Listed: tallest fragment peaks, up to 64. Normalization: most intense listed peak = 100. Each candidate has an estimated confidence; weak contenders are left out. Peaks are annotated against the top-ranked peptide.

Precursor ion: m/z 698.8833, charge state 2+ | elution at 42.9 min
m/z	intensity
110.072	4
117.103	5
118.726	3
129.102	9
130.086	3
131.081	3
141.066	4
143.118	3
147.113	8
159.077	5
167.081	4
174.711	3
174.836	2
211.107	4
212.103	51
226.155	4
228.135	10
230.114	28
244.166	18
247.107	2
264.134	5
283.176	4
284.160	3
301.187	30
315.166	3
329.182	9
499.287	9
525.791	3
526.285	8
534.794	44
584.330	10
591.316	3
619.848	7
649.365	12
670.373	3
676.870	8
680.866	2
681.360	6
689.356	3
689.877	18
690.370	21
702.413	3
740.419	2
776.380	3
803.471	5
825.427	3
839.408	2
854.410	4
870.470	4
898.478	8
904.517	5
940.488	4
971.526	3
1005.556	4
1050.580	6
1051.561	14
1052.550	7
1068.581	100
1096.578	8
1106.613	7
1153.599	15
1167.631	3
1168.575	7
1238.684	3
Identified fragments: 147.113 is y(1)+; 244.166 is y(2)+; 301.187 is y(3)+; 499.287 is y(5)+; 971.526 is y(9)+; 1068.581 is y(10)+; 534.794 is y(10)++; 584.330 is y(11)++; 1238.684 is y(12)+; 619.848 is y(12)++; 670.373 is y(13)++; 159.077 is b(2)+; 230.114 is b(3)+; 329.182 is b(4)+; 898.478 is b(9)+; 1096.578 is b(11)+; 1153.599 is b(12)+; 129.102 is y(1)-H2O+; 130.086 is y(1)-NH3+; 226.155 is y(2)-H2O+; 283.176 is y(3)-H2O+; 284.160 is y(3)-NH3+; 1050.580 is y(10)-H2O+; 1051.561 is y(10)-NH3+; 525.791 is y(10)-H2O++; 526.285 is y(10)-NH3++; 141.066 is b(2)-H2O+; 212.103 is b(3)-H2O+; 131.081 is a(2)+; 689.877 is prec-H2O++; 690.370 is prec-NH3++
Top hit: GTAVPQRTSPTGPK - 99%
Modified residues: none; Theoretical neutral mass: 1395.7470 Da; Error: +3.6 ppm; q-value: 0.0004; Neutral mass: 1395.752 Da; Specificity: one end was not made by the enzyme

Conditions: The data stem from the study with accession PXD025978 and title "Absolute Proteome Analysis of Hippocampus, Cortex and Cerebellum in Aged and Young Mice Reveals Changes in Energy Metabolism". The sample is from Mus musculus. Brain regions lysed in SDS; MED FASP digestion with LysC then trypsin without cysteine alkylation; LC-MS/MS on Q Exactive HF; MaxQuant analysis with total protein approach quantification. Sample details: strain: C57BL/10J; extract: SDS lysate, MED FASP LysC and trypsin digest. Cleavage enzyme: trypsin. Acquisition: HCD on Q Exactive HF.